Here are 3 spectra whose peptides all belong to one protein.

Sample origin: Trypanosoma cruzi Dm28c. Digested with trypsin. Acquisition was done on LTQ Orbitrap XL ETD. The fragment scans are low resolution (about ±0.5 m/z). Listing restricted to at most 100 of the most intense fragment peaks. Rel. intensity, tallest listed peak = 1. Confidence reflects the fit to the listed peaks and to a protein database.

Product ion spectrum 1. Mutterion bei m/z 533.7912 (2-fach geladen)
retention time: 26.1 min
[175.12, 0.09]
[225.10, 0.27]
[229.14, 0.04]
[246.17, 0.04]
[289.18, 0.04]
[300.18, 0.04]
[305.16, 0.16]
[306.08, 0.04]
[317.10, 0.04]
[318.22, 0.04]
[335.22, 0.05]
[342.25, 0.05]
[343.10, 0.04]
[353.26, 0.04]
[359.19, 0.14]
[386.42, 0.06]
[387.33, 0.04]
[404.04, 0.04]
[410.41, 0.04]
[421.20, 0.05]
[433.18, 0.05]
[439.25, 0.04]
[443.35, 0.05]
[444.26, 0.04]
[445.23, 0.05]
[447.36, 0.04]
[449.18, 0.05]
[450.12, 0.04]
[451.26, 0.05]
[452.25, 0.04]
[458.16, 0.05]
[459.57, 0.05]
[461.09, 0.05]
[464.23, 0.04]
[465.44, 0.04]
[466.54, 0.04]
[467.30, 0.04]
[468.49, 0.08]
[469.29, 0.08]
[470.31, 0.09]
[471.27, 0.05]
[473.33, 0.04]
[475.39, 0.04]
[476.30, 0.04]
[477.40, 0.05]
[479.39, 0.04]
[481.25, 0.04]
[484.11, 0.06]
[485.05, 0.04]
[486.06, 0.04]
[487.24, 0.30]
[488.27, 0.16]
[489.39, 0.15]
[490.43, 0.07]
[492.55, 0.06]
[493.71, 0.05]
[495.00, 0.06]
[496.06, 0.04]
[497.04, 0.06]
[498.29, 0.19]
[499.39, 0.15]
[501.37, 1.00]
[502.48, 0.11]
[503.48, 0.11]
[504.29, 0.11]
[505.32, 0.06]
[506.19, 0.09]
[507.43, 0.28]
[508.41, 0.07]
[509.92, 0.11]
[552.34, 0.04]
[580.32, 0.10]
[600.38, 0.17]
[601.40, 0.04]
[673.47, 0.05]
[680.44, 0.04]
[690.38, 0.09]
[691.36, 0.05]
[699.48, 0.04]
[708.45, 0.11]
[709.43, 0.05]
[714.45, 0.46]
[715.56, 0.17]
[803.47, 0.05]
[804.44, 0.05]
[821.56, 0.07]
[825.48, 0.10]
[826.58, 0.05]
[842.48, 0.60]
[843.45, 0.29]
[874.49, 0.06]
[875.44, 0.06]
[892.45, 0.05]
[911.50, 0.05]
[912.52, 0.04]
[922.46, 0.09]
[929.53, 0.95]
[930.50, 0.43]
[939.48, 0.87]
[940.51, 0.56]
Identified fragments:
y1: 175.12
y2: 246.17
y3: 359.19
y4: 487.24
y5: 600.38
y6: 714.45
y7: 842.48
y8: 929.53
b2: 225.10
b5: 580.32
b6: 708.45
b8: 892.45
y2-NH3: 229.14
y3-NH3: 342.25
y4-H2O: 469.29
y4-NH3: 470.31
y7-NH3: 825.48
y8-H2O: 911.50
b3-H2O: 335.22
b4-H2O: 449.18
b6-H2O: 690.38
b7-H2O: 803.47
b8-H2O: 874.49
y5 M+1: 601.40
b6 M+1: 709.43
y6 M+1: 715.56
y7-NH3 M+1: 826.58
y7 M+1: 843.45
y8 M+1: 930.50
ID: HSQNLQLAR
Match probability: 99%

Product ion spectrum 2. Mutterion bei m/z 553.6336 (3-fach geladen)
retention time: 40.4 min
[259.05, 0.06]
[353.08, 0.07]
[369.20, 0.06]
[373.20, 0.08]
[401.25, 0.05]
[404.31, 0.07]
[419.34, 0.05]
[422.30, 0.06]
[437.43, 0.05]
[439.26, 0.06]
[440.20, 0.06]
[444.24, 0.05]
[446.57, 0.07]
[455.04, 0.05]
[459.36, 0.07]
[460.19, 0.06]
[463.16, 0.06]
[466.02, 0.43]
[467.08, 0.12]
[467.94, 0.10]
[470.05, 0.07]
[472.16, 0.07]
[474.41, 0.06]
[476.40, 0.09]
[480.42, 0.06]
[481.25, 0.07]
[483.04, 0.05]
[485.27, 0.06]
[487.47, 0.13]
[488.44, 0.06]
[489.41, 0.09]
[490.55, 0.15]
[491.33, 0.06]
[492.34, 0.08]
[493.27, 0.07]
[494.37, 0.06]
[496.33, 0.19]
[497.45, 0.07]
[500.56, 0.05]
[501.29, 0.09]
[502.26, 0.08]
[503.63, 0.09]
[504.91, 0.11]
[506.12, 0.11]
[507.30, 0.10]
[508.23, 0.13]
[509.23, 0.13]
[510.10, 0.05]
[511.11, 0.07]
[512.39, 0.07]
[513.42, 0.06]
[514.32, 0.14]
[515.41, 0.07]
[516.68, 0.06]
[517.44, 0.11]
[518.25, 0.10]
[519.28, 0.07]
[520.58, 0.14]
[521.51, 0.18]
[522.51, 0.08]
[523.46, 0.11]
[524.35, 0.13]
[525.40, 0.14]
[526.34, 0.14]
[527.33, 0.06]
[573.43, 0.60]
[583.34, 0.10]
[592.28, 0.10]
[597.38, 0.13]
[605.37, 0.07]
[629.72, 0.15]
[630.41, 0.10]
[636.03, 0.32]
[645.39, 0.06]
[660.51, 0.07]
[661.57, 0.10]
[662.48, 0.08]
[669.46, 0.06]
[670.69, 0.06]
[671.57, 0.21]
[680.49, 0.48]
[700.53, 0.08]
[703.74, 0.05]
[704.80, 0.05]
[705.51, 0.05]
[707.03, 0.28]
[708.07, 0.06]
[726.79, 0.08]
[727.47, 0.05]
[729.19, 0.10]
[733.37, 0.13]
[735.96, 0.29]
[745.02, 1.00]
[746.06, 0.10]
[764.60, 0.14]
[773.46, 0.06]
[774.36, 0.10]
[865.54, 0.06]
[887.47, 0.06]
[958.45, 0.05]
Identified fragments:
y3: 369.20
y8++: 466.02
y10++: 573.43
y13++: 745.02
b4: 401.25
b5: 514.32
b9++: 490.55
b11++: 597.38
b5-H2O: 496.33
b6-H2O: 583.34
y6 or y12++: 680.49
b5-H2O M+1: 497.45
ID: AVETLSQIHDVPPPR
Match probability: 99%

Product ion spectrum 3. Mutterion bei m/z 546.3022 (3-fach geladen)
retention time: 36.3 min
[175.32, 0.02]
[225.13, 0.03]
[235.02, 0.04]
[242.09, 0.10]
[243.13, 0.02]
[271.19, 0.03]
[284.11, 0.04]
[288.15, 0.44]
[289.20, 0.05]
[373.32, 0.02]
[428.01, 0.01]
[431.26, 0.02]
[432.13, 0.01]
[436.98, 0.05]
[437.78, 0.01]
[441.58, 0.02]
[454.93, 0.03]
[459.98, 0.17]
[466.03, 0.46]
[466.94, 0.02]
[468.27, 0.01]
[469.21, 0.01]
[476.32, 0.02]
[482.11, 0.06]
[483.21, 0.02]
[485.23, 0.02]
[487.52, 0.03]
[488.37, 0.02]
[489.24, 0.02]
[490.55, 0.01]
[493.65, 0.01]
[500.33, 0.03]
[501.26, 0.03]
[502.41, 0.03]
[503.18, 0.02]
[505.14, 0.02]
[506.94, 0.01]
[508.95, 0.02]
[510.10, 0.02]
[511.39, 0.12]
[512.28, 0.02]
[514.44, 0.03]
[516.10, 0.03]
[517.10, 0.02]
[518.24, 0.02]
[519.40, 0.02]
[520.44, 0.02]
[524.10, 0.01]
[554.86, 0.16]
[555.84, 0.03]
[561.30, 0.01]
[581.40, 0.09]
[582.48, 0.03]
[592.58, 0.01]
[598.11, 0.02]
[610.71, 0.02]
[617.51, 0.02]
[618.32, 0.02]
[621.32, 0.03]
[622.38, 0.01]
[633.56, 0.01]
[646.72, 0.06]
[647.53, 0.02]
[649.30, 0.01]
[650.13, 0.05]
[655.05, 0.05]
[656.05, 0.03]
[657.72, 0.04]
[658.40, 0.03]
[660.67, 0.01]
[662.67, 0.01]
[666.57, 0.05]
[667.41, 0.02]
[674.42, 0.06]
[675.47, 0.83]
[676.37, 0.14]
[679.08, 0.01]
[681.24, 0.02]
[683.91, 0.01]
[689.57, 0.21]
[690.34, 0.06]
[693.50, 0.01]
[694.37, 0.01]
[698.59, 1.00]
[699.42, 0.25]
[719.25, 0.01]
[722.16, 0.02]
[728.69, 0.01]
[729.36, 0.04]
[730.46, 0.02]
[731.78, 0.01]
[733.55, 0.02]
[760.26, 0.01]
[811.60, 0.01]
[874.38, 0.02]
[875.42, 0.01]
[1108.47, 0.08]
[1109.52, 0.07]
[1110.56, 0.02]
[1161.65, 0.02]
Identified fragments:
y2: 288.15
y6: 674.42
y8++: 454.93
y11: 1161.65
y11++: 581.40
y13++: 698.59
y13+++: 466.03
b2: 242.09
b4: 476.32
b7: 729.36
b13++: 675.47
y13-H2O++: 689.57
y13-H2O+++: 459.98
b2-NH3: 225.13
b7 M+1: 730.46
ID: LQPHGPVPHGTLDIR
Match probability: 99%

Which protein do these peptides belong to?
Aminoglycoside phosphotransferase domain-containing protein (TCDM_08893, V5BFW1).

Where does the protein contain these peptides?
HSQNLQLAR (427-435), LQPHGPVPHGTLDIR (473-487), AVETLSQIHDVPPPR (567-581).

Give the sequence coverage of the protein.
39 of 826 residues covered (5%).